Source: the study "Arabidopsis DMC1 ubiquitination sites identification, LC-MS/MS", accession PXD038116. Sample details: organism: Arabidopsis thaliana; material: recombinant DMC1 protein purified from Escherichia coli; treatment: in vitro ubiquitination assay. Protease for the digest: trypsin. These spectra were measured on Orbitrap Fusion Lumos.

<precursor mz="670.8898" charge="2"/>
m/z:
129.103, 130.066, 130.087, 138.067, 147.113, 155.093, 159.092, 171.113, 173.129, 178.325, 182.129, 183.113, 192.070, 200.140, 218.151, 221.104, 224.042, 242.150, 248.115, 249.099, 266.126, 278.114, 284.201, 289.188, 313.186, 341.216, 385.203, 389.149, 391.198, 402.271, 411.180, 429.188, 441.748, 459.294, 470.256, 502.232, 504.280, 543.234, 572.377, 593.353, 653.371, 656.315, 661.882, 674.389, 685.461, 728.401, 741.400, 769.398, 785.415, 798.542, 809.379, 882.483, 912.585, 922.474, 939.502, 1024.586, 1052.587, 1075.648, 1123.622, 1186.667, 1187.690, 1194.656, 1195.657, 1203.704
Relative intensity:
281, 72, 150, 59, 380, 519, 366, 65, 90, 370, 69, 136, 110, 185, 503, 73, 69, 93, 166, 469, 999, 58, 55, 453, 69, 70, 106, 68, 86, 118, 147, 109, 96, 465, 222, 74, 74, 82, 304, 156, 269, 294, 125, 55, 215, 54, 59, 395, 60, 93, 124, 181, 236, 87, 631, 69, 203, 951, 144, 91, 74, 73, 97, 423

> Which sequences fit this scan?
HQYNLLLGLAAK
Assignment confidence: 0.99

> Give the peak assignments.
m/z 147.113: y1
m/z 218.151: y2
m/z 289.188: y3
m/z 402.271: y4
m/z 459.294: y5
m/z 572.377: y6
m/z 685.461: y7
m/z 798.542: y8
m/z 912.585: y9
m/z 1075.648: y10
m/z 1203.704: y11
m/z 266.126: b2
m/z 429.188: b3
m/z 543.234: b4
m/z 656.315: b5
m/z 769.398: b6
m/z 385.203: b6²⁺
m/z 882.483: b7
m/z 441.748: b7²⁺
m/z 939.502: b8
m/z 470.256: b8²⁺
m/z 1052.587: b9
m/z 1123.622: b10
m/z 1194.656: b11
m/z 129.103: y1-H2O
m/z 130.087: y1-NH3
m/z 200.140: y2-H2O
m/z 1186.667: y11-NH3
m/z 248.115: b2-H2O
m/z 249.099: b2-NH3
m/z 411.180: b3-H2O
m/z 922.474: b8-NH3
m/z 741.400: a6
m/z 661.882: p-H2O²⁺
m/z 171.113: int LG
m/z 242.150: int GLA
m/z 278.114: int YN
m/z 313.186: int GLAA
m/z 341.216: int NLL
m/z 391.198: int YNL
m/z 504.280: int YNLL
m/z 1195.657: b11 M+1

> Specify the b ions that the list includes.
b2, b3, b4, b5, b6, b7, b8, b9, b10 and b11.